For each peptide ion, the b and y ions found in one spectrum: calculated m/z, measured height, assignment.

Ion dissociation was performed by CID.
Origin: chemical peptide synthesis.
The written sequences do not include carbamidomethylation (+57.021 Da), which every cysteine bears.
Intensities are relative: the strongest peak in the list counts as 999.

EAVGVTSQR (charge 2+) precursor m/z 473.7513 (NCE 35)
{175.119, 40}(y1) {201.087, 60}(b2) {300.155, 50}(b3) {303.178, 30}(y2) {357.177, 30}(b4) {373.711, 210}(y7 2+) {390.210, 160}(y3) {409.230, 90}(y8 2+) {456.245, 250}(b5) {491.257, 999}(y4)
{557.293, 20}(b6) {590.326, 70}(y5) {647.347, 340}(y6) {746.416, 80}(y7) {772.384, 10}(b8)

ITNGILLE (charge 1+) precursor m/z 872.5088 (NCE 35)
{329.182, 20}(b3) {374.229, 30}(y3) {386.203, 90}(b4) {487.313, 30}(y4) {499.287, 400}(b5) {544.334, 30}(y5) {612.372, 799}(b6) {658.377, 160}(y6) {725.456, 999}(b7) {759.425, 60}(y7)

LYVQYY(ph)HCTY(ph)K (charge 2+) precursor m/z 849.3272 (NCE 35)
{277.155, 90}(b2) {376.223, 60}(b3) {390.142, 90}(y2) {491.190, 80}(y3) {504.282, 80}(b4) {597.690, 100}(y7 2+) {604.236, 30}(b8 2+) {651.221, 110}(y4) {654.760, 70}(b9 2+) {661.719, 70}(y8 2+)
{667.345, 60}(b5) {711.253, 999}(y9 2+) {776.274, 90}(b10 2+) {788.280, 240}(y5) {792.785, 260}(y10 2+) {910.375, 60}(b6) {1031.309, 340}(y6) {1047.434, 90}(b7) {1194.373, 539}(y7) {1207.464, 40}(b8)
{1308.512, 60}(b9) {1421.500, 90}(y9) {1551.542, 100}(b10)

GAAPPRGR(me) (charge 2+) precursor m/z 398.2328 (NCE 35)
{129.066, 80}(b2) {189.135, 140}(y1) {200.103, 80}(b3) {246.156, 120}(y2) {250.159, 40}(y4 2+) {275.658, 20}(b6 2+) {297.156, 70}(b4) {298.685, 999}(y5 2+) {304.169, 10}(b7 2+) {334.204, 360}(y6 2+)
{369.722, 150}(y7 2+) {499.310, 120}(y4) {550.310, 30}(b6) {596.363, 180}(y5) {607.331, 70}(b7) {667.400, 20}(y6)

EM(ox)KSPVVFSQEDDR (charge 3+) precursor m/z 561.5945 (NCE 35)
{175.119, 41}(y1) {277.085, 27}(b2) {290.146, 205}(y2) {331.641, 110}(y5 2+) {344.670, 82}(b6 2+) {375.157, 315}(y6 2+) {394.205, 192}(b7 2+) {405.180, 342}(b3) {448.691, 999}(y7 2+) {467.739, 192}(b8 2+)
{492.212, 68}(b4) {498.225, 233}(y8 2+) {511.255, 246}(b9 2+) {534.215, 725}(y4) {575.284, 96}(b10 2+) {596.286, 55}(y10 2+) {639.802, 178}(y11 2+) {662.274, 588}(y5) {688.333, 150}(b6) {697.319, 123}(b12 2+)
{703.849, 55}(y12 2+) {749.306, 876}(y6) {754.832, 41}(b13 2+) {787.402, 233}(b7) {896.374, 534}(y7) {934.470, 68}(b8) {995.443, 96}(y8) {1021.502, 27}(b9)

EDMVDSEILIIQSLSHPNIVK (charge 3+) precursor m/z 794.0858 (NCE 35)
{376.117, 10}(b3) {497.788, 10}(y9 2+) {570.361, 20}(y5) {618.359, 20}(y11 2+) {674.901, 70}(y12 2+) {707.420, 20}(y6) {731.443, 100}(y13 2+) {852.506, 90}(y15 2+) {896.022, 280}(y16 2+) {953.536, 999}(y17 2+)
{954.475, 230}(b17 2+) {994.568, 30}(y9) {1003.070, 240}(y18 2+) {1068.590, 100}(y19 2+)

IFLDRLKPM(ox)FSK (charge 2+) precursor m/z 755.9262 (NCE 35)
{381.213, 74}(y3) {511.794, 111}(y8 2+) {625.301, 518}(y5) {639.357, 74}(b10 2+) {645.372, 74}(b5) {682.873, 111}(b11 2+) {699.384, 37}(y11 2+) {886.551, 999}(b7) {1022.582, 74}(y8)

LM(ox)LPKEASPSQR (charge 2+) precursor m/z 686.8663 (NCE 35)
{261.127, 171}(b2) {374.211, 143}(b3) {443.739, 29}(b8 2+) {451.738, 57}(y8 2+) {487.262, 200}(y4) {500.265, 514}(y9 2+) {556.807, 485}(y10 2+) {574.294, 285}(y5) {630.324, 171}(y11 2+) {645.331, 400}(y6)
{728.401, 57}(b6) {774.374, 285}(y7) {799.438, 57}(b7) {886.470, 114}(b8) {902.469, 86}(y8) {999.522, 999}(y9) {1112.606, 171}(y10) {1198.614, 29}(b11)

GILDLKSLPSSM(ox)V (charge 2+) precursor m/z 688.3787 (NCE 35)
{265.122, 30}(y2) {352.154, 20}(y3) {399.224, 20}(b4) {439.186, 20}(y4) {512.308, 90}(b5) {512.805, 30}(b10 2+) {536.238, 999}(y5) {546.784, 20}(y10 2+) {556.322, 20}(b11 2+) {603.326, 100}(y11 2+)
{629.839, 200}(b12 2+) {640.403, 80}(b6) {649.323, 70}(y6) {659.868, 170}(y12 2+) {727.435, 50}(b7) {736.355, 60}(y7) {840.519, 859}(b8) {864.450, 70}(y8) {937.572, 30}(b9) {977.534, 40}(y9)
{1024.604, 30}(b10) {1092.561, 60}(y10) {1111.636, 40}(b11) {1205.645, 10}(y11)

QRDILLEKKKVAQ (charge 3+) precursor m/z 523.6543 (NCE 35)
{147.076, 11}(y1) {200.601, 34}(b3 2+) {218.114, 92}(y2) {257.143, 46}(b4 2+) {285.167, 23}(b2) {287.190, 23}(y5 2+) {313.685, 34}(b5 2+) {317.182, 23}(y3) {351.237, 402}(y6 2+) {370.227, 23}(b6 2+)
{400.194, 241}(b3) {415.758, 80}(y7 2+) {434.748, 23}(b7 2+) {445.277, 218}(y4) {472.300, 218}(y8 2+) {498.795, 46}(b8 2+) {513.278, 264}(b4) {528.842, 11}(y9 2+) {562.843, 126}(b9 2+) {573.372, 482}(y5)
{585.384, 368}(y10 2+) {626.362, 562}(b5) {642.898, 103}(y11 2+) {676.425, 172}(b11 2+) {701.467, 264}(y6) {711.943, 999}(b12 2+) {720.948, 115}(y12 2+) {739.446, 276}(b6) {830.509, 184}(y7) {868.489, 413}(b7)
{943.594, 57}(y8) {996.584, 69}(b8) {1124.679, 11}(b9)